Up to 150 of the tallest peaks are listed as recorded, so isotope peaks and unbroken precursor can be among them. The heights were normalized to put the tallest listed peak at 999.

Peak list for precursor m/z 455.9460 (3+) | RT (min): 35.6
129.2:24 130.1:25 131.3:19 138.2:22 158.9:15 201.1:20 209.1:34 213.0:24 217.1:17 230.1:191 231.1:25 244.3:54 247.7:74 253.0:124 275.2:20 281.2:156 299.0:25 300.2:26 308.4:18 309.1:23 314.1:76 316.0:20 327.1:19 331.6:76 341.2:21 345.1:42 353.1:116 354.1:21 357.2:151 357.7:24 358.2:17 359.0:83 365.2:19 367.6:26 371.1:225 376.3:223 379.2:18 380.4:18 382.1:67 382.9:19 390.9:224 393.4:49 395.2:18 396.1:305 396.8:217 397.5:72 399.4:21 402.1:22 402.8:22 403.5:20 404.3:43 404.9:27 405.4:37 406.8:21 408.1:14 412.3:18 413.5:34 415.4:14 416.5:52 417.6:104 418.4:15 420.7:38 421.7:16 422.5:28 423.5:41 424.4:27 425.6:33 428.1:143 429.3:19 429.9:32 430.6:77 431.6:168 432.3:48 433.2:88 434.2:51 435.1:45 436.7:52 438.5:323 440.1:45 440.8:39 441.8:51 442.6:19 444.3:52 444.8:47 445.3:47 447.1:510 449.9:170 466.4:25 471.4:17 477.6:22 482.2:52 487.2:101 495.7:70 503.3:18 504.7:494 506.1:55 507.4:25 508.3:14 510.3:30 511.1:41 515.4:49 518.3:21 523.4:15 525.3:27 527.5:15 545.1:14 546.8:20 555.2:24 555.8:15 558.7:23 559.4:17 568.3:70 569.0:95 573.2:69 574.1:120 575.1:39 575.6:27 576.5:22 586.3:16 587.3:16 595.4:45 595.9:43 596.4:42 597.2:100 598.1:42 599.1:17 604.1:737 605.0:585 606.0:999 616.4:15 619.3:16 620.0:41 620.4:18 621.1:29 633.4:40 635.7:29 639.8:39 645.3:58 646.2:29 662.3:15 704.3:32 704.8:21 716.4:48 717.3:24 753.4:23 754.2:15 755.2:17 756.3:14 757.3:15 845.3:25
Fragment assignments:
376.3	y1
449.9	parent-18^3
431.6	b5^2
353.1	y4^2
633.4	y3
Proposed peptide: [TMT6plex]-YLRAEQK[TMT6plex]
Confidence in the match: firm, 99%
Elemental formula: C56[13C]8H106N14[15N]2O16; Precursor error: -1.5 ppm; Bond coverage: 4 of 6; Taxon: Mus musculus; Neutral mass: 1364.816 Da; Order not shown by the fragments: Y1-R3

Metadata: The analysed material came from Mus musculus. Experimental condition: strain: C57BL/6J background; material: hippocampus; time: postnatal day 20; extract: total proteome (phospho-enrichment flow-through), high-pH reversed-phase fraction; tmt mix: 5 control and 5 Ndr1/2 double knockout hippocampi; fraction: high-pH fraction 4. Enzyme used for proteolysis: trypsin. The instrument was Orbitrap Eclipse, and the fragmentation method was CID. Fragment tolerance: 0.5 m/z.